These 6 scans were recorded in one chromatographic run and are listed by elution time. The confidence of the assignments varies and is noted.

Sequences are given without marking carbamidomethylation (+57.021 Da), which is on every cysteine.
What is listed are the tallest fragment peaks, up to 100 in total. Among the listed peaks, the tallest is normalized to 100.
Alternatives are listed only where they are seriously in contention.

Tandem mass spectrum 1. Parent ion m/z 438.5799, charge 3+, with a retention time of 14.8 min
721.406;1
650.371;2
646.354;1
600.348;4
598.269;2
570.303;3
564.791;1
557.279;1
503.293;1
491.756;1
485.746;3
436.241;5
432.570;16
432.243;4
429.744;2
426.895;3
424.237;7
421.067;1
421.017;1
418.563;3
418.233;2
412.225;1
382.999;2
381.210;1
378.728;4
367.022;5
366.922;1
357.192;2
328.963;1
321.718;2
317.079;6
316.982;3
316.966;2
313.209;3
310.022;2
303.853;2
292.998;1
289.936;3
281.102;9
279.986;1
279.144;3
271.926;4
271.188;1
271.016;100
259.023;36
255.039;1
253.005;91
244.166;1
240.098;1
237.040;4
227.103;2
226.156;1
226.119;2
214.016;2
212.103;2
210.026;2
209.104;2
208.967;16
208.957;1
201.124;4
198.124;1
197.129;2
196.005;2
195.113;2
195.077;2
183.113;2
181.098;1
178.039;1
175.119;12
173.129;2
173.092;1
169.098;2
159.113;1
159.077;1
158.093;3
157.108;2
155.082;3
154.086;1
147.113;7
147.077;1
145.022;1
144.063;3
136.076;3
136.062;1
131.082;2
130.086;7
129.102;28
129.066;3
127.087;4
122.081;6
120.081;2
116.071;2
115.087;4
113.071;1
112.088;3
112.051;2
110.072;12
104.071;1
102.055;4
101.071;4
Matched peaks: [(175.119, "y1 +R"), (503.293, "y4 +SIQ"), (600.348, "y5 +P"), (378.728, "y6++ +R"), (436.241, "y7++ +D"), (313.209, "b2 +RR"), (157.108, "b2++"), (557.279, "b4 +ED"), (279.144, "b4++"), (357.192, "b5++ +R"), (158.093, "y1-NH3"), (491.756, "y8-H2O++"), (570.303, "y9-NH3++"), (424.237, "b3-H2O"), (432.243, "precursor-H2O+++"), (432.570, "precursor-NH3+++"), (101.071, "Imm-Q"), (102.055, "Imm-E"), (112.088, "Imm-R-NH3")]
Ranking:
  RREDRPSIQR as its M+1 isotope | favoured, 75%
  none of these | outside chance, 25%

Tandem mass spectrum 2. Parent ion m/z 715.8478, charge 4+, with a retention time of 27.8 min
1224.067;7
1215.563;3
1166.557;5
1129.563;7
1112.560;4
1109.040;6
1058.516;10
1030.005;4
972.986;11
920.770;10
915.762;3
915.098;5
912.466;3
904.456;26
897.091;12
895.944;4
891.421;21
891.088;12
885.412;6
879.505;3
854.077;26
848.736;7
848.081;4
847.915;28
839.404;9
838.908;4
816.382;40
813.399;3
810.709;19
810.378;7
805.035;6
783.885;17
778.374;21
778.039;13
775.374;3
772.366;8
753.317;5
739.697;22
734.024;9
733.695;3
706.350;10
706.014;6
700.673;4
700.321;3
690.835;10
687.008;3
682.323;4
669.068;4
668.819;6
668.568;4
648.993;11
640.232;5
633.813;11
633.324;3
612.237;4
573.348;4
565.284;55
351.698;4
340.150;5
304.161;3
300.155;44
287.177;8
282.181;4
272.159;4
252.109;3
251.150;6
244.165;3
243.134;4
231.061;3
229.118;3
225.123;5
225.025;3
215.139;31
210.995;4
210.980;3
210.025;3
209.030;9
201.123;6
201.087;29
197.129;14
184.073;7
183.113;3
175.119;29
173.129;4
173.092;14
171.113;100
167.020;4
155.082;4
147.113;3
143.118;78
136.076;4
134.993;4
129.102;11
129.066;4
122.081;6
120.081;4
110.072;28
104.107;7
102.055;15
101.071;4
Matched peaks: [(175.119, "y1 +R"), (304.161, "y2 +E"), (573.348, "y4 +IR"), (287.177, "y4++"), (351.698, "y5++ +E"), (1129.563, "y9"), (565.284, "y9++"), (633.813, "y10++ +H"), (783.885, "y13++ +SVN"), (847.915, "y14++ +Q"), (904.456, "y15++ +L"), (972.986, "y16++ +H"), (648.993, "y16+++"), (1030.005, "y17++ +N"), (687.008, "y17+++"), (1058.516, "y18++ +G"), (706.014, "y18+++"), (1109.040, "y19++ +T"), (739.697, "y19+++"), (1166.557, "y20++ +D"), (778.039, "y20+++"), (1224.067, "y21++ +D"), (816.382, "y21+++"), (854.077, "y22+++ +I"), (897.091, "y23+++ +E"), (920.770, "y24+++ +A"), (171.113, "b2 +VA"), (300.155, "b3 +E"), (775.374, "y13-NH3++"), (838.908, "y14-H2O++"), (839.404, "y14-NH3++"), (895.944, "y15-NH3++"), (1215.563, "y21-NH3++"), (143.118, "a2"), (272.159, "a3"), (173.092, "int. AE-CO"), (201.087, "int. AE"), (201.123, "int. ID-CO"), (215.139, "int. EI-CO"), (225.123, "int. EI-H2O"), (229.118, "int. ID"), (231.061, "int. DD"), (243.134, "int. EI"), (251.150, "int. HL"), (252.109, "int. NH"), (101.071, "Imm-Q"), (102.055, "Imm-E"), (110.072, "Imm-H"), (706.350, "y18+++ iso1"), (778.374, "y20+++ iso1")]
Ranking:
  VAEIDDTGNHLQSVNHPNSEEIRER as its M+1 isotope | secure, 99%
Stretches of unproven order: S13-N15, P17-E20, I22-R23

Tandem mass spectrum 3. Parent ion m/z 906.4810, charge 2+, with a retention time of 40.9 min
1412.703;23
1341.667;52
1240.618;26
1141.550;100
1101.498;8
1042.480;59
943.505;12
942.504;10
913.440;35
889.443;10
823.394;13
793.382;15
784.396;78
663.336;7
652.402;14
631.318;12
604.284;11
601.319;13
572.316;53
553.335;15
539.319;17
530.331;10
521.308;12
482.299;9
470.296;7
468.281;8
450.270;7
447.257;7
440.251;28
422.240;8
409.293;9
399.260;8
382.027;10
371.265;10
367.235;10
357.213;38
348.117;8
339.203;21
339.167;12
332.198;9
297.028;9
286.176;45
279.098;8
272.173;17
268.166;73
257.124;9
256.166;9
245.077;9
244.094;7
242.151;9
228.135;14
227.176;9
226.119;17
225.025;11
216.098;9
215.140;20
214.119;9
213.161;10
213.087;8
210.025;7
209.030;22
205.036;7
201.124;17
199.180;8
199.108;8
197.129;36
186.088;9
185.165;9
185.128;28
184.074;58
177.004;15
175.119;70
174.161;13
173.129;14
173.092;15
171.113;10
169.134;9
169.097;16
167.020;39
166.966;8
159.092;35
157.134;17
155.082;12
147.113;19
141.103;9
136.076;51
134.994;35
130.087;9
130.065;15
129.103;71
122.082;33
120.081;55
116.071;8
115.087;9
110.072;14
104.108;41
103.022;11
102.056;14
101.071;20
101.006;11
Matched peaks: [(175.119, "y1 +R"), (272.173, "y2 +P"), (572.316, "y5 +ATQ"), (784.396, "y7 +PD"), (913.440, "y8 +E"), (1042.480, "y9 +E"), (1141.550, "y10 +V"), (1240.618, "y11 +V"), (1341.667, "y12 +T"), (1412.703, "y13 +A"), (215.140, "b2 +IT"), (286.176, "b3 +A"), (399.260, "b4 +L"), (470.296, "b5 +A"), (197.129, "b2-H2O"), (268.166, "b3-H2O"), (553.335, "b6-H2O"), (652.402, "b7-H2O"), (371.265, "a4"), (256.166, "int. ALA"), (357.213, "int. TALA"), (101.071, "Imm-Q"), (102.056, "Imm-E")]
Ranking:
  ITALATVVEEPDATQPR as its M+1 isotope | secure, 99%
Stretches of unproven order: I1-T2, P11-D12, A13-Q15

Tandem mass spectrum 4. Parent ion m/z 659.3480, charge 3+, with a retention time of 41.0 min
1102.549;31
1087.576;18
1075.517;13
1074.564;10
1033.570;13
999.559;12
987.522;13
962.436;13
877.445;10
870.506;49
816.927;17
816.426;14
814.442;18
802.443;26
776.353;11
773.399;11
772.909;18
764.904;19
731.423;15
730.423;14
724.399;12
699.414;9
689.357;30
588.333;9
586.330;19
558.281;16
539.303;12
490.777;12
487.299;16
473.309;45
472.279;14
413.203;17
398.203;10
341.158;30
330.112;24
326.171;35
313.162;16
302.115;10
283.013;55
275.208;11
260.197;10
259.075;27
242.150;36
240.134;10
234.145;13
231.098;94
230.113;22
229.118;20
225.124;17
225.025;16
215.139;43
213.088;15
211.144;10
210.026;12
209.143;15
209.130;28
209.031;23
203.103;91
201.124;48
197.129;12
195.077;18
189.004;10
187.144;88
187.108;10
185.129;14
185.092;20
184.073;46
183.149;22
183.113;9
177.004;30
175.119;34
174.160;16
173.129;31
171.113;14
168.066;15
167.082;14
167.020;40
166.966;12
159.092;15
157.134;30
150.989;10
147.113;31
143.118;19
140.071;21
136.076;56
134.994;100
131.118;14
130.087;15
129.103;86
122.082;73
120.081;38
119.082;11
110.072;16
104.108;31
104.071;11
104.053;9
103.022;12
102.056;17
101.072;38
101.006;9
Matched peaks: [(147.113, "y1 +K"), (275.208, "y2 +K"), (473.309, "y4 +PT"), (588.333, "y5 +D"), (870.506, "y8 +PGK"), (1033.570, "y9 +Y"), (772.909, "y13++"), (816.426, "y14++ +S"), (231.098, "b2 +TE"), (129.103, "y1-H2O"), (130.087, "y1-NH3"), (213.088, "b2-H2O"), (326.171, "b3-H2O"), (413.203, "b4-H2O"), (203.103, "a2"), (398.203, "int. PGKD"), (102.056, "Imm-E"), (136.076, "Imm-Y"), (159.092, "Imm-W"), (816.927, "y14++ iso1")]
Ranking:
  TEISPIDWYPGKDPTKK as its M+1 isotope | secure, 99%
Stretches of unproven order: T1-E2, P5-W8, P10-K12, P14-T15

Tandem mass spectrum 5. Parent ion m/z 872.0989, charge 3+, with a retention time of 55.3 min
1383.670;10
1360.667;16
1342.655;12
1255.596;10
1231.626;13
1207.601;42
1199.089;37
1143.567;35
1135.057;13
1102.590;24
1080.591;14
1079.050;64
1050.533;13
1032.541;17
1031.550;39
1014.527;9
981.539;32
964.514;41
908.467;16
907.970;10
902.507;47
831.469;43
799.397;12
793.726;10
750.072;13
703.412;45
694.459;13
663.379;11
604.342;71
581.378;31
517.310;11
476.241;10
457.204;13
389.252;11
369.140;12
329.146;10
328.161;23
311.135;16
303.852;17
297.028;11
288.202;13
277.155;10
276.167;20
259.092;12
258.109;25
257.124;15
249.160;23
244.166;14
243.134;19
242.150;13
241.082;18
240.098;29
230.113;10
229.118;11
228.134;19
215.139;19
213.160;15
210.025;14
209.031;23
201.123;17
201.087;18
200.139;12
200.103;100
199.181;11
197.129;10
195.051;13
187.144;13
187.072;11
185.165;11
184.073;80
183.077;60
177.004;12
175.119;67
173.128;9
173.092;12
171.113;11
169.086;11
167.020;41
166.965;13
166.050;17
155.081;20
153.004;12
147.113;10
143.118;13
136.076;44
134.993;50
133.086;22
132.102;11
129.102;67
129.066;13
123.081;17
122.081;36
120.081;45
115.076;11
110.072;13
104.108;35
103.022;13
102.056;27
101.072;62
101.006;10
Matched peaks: [(175.119, "y1 +R"), (276.167, "y2 +T"), (389.252, "y3 +L"), (517.310, "y4 +Q"), (604.342, "y5 +S"), (703.412, "y6 +V"), (831.469, "y7 +Q"), (902.507, "y8 +A"), (1031.550, "y9 +E"), (1102.590, "y10 +A"), (1231.626, "y11 +E"), (1360.667, "y12 +E"), (907.970, "y16++"), (964.514, "y17++ +L"), (1050.533, "y19++ +GD"), (1079.050, "y20++ +G"), (1143.567, "y21++ +E"), (1207.601, "y22++ +Q"), (200.103, "b2 +AQ"), (328.161, "b3 +Q"), (457.204, "b4 +E"), (1014.527, "y9-NH3"), (1342.655, "y12-H2O"), (1135.057, "y21-NH3++"), (1199.089, "y22-NH3++"), (183.077, "b2-NH3"), (311.135, "b3-NH3"), (329.146, "int. EAQ"), (101.072, "Imm-Q"), (102.056, "Imm-E"), (908.467, "y16++ iso1")]
Ranking:
  AQQEGGDLGRQLEEAEAQVSQLTR as its M+1 isotope | probable, 90%
Stretches of unproven order: A1-Q2, G6-D7, G9-L12

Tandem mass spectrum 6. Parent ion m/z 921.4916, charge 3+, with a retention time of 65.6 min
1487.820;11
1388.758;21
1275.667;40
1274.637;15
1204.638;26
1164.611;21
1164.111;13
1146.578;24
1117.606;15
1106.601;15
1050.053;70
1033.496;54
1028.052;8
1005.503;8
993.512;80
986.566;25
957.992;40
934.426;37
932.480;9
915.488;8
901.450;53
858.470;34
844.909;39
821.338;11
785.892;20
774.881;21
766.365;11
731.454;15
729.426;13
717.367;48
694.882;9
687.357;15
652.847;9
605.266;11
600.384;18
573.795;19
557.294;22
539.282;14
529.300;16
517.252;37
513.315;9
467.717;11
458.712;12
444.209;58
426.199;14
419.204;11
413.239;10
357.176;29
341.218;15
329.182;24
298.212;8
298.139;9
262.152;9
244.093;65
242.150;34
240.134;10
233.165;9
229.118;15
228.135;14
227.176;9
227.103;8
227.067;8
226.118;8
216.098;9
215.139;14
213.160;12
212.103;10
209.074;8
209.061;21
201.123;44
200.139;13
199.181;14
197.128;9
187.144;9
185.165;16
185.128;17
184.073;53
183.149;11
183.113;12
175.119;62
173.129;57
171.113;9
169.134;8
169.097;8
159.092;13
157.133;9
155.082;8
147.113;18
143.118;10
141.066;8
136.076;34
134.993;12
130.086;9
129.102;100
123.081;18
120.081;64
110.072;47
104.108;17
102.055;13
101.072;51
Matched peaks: [(175.119, "y1 +R"), (600.384, "y6"), (729.426, "y7 +E"), (858.470, "y8 +E"), (986.566, "y9 +K"), (1117.606, "y10 +M"), (1204.638, "y11 +S"), (1275.667, "y12 +A"), (1388.758, "y13 +L"), (694.882, "y13++"), (1487.820, "y14 +V"), (419.204, "b3 +RFD"), (605.266, "b5 +AD"), (821.338, "b7 +ES"), (934.426, "b8 +L"), (467.717, "b8++"), (1033.496, "b9 +V"), (517.252, "b9++"), (1146.578, "b10 +I"), (573.795, "b10++"), (1274.637, "b11 +Q"), (687.357, "b12++ +V"), (458.712, "b8-H2O++"), (1005.503, "a9"), (915.488, "precursor-NH3+++"), (341.218, "int. VIQ"), (444.209, "int. KEEG"), (101.072, "Imm-Q"), (102.055, "Imm-E"), (120.081, "Imm-F")]
Ranking:
  RFDADESLVIQVLASMKEEGVVAVR as its M+1 isotope | secure, 99%
Protein: Eukaryotic translation initiation factor 5A (A0A1I8HX51) | Residues: 131-155 | Stretches of unproven order: R1-D3, A4-D5, E6-S7, G20-V24

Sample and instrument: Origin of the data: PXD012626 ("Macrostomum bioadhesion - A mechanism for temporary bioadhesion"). Sample species: Macrostomum lignano. The study identifies the proteins behind temporary adhesion in the flatworm Macrostomum lignano. Adhesive footprints from intact and tail-amputated worms, deglycosylated tail tissue, and lectin PNA pull-downs with blocked-lectin controls were analysed by LC-MS/MS after digestion with different proteases. Experimental condition: strain: DV1. Digested with trypsin. Instrument and fragmentation method: Q Exactive, HCD.